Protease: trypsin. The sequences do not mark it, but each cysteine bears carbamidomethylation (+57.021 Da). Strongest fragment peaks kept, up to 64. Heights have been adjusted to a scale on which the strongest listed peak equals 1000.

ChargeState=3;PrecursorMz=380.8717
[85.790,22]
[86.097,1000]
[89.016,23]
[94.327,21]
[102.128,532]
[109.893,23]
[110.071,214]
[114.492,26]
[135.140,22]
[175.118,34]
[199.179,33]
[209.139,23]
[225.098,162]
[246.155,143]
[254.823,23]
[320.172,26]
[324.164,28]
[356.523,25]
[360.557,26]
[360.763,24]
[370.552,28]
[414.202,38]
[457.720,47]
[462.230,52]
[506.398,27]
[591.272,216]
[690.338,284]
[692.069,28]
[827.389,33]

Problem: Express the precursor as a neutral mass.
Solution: The expression (m/z − 1.00728) × 3 evaluates to 1139.593 Da.

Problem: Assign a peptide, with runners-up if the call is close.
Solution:
- IISHVESEAR (99%)

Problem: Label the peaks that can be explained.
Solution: Imm-L/I at 86.097; Imm-H at 110.071; y1 at 175.118; a2 at 199.179; int(SH) at 225.098; y2 at 246.155; int(SHV) at 324.164; y7 2+ at 414.202; y8 2+ at 457.720; y4 at 462.230; y5 at 591.272; y6 at 690.338; y7 at 827.389